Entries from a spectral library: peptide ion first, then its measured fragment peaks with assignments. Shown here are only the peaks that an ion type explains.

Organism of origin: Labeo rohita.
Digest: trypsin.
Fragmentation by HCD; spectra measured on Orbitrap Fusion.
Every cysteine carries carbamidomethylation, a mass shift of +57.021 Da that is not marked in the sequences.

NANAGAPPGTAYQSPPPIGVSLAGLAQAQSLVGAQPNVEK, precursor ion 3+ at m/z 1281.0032
147.112 <7> <y1>
200.100 <4> <internal-AQ>
276.154 <12> <y2>
311.168 <8> <internal-PNV>
314.145 <7> <internal-ANAG>
375.218 <8> <y3>
428.185 <6> <b5>
439.223 <5> <internal-QPNV>
440.207 <5> <internal-PNVE>
482.195 <33> <b6-NH3>
489.263 <5> <y4>
499.222 <38> <b6>
568.297 <5> <y5-H2O>
569.280 <5> <y5-NH3>
586.314 <100> <y5>
696.354 <13> <y6-H2O>
697.345 <19> <y6-NH3>
714.371 <13> <y6>
785.396 <11> <y7>
842.429 <64> <y8>
922.433 <10> <b11>
941.495 <26> <y9>
1054.576 <8> <y10>
1141.614 <16> <y11>
1213.548 <10> <b13>
1252.647 <6> <y12-NH3>
1269.678 <13> <y12>
1271.200 <10> <y26²⁺>
1283.568 <10> <b14-NH3>
1300.576 <22> <b14>
1340.699 <9> <y13>
1341.700 <10> <y13 iso1>
1468.770 <12> <y14>
1539.801 <14> <y15>
1709.889 <5> <y17>
Match probability: 99%

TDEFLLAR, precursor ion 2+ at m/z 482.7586
102.054 <14> <imm E>
120.080 <71> <imm F>
175.118 <51> <y1>
189.086 <44> <a2>
199.070 <9> <b2-H2O>
217.080 <77> <b2>
246.154 <26> <y2>
346.122 <25> <b3>
359.238 <40> <y3>
472.321 <77> <y4>
619.388 <76> <y5>
748.429 <100> <y6>
863.458 <32> <y7>
Match probability: 99%

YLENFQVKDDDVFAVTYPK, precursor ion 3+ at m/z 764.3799
120.079 <21> <imm F>
129.101 <16> <y1-H2O>
136.074 <100> <imm Y>
147.111 <9> <y1>
219.110 <5> <internal-FA>
226.153 <8> <y2-H2O>
243.132 <5> <internal-LE>
244.090 <13> <internal-EN>
244.163 <50> <y2>
249.157 <77> <a2>
276.131 <4> <internal-FQ>
277.153 <22> <b2>
390.173 <5> <internal-NFQ>
406.197 <5> <b3>
407.225 <13> <y3>
508.272 <14> <y4>
607.338 <12> <y5>
678.376 <18> <y6>
699.338 <5> <y12²⁺>
825.445 <18> <y7>
886.448 <5> <y15²⁺>
924.510 <5> <y8>
943.462 <7> <y16²⁺>
943.965 <11> <y16²⁺ iso1>
999.475 <12> <y17-NH3²⁺>
1007.983 <15> <y17²⁺>
1008.483 <27> <y17²⁺ iso1>
1039.528 <5> <y9>
1154.561 <6> <y10>
1269.583 <9> <y11>
1397.675 <10> <y12>
Match probability: 99%

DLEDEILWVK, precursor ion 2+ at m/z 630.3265
102.054 <11> <imm E>
129.101 <31> <y1-H2O>
130.085 <5> <y1-NH3>
147.112 <15> <y1>
201.122 <100> <a2>
229.117 <25> <b2>
246.180 <13> <y2>
358.159 <11> <b3>
432.255 <22> <y3>
471.240 <7> <internal-DEIL>
545.341 <16> <y4>
602.219 <6> <b5>
658.421 <11> <y5>
902.505 <29> <y7>
1013.523 <9> <y8-H2O>
1031.536 <23> <y8>
Match probability: 90%